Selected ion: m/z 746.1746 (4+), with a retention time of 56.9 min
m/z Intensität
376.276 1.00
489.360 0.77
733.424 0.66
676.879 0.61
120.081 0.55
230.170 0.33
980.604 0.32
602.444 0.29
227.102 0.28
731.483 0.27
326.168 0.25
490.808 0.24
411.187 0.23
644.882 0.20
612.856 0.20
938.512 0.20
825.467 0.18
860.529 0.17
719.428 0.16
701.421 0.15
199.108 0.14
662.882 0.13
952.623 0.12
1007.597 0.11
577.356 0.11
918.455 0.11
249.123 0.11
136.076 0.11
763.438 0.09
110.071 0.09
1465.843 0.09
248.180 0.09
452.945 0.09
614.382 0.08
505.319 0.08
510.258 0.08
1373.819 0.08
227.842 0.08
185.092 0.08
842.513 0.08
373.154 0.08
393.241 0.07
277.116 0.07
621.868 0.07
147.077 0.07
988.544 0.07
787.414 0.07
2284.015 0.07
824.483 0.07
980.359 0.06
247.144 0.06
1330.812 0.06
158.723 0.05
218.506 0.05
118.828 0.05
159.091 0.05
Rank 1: [+229.1629]-DRIPGIVPM[+15.9949]QIPSPEVFEELIK[+229.1629]
Conf.: firm, 99%
Mods: a TMT 6/10/11-plex tag on the N-terminus, oxidation on M9 and a TMT 6/10/11-plex tag on K22; Elemental formula: C131[13C]8H227N29[15N]2O38S; Precursor mass error: -0.7 ppm; Intensity explained: 75%; Backbone bonds with an ion: 13 of 21; Source protein: Retinol-binding protein 3 (RBP3, P10745); Observed mass: 2980.669 Da; Residues the ladder does not order: D1-I3, P4-V7, P8-M9, P12-S13, P14-E15
Marked peaks: 376.28 [y1] | 489.36 [y2] | 602.44 [y3] | 731.48 [y4] | 860.53 [y5] | 1007.60 [y6] | 614.38 [b3] | 980.60 [b7] | 490.81 [b7++] | 612.86 [b9++] | 676.88 [b10++] | 1465.84 [b11] | 733.42 [b11++] | 825.47 [b13++] | 938.51 [b15++] | 842.51 [y5-H2O] | 185.09 [int PS] | 199.11 [int PE-CO] | 227.10 [int PE] | 247.14 [int VF] | 249.12 [int FE-CO] | 277.12 [int FE] | 326.17 [int PEV] | 373.15 [int PM[+15.9949]Q] | 411.19 [int PSPE] | 510.26 [int PSPEV] | 120.08 [imm(F)] | 230.17 [cleaved tag]

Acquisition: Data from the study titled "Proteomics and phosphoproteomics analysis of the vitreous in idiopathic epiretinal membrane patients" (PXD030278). Taxonomy: Homo sapiens. Vitreous lysed with protease and phosphatase inhibitors, acetone-precipitated, trypsin-digested, TMT-labelled, high-pH RP fractionated into 9 fractions, IMAC phosphopeptide enrichment; nanoLC-MS/MS on Orbitrap Exploris 480 with FAIMS, DDA HCD. The sample: material: vitreous humor. Proteins were subjected to digestion with trypsin. Instrument = Orbitrap Exploris 480; fragmentation = HCD.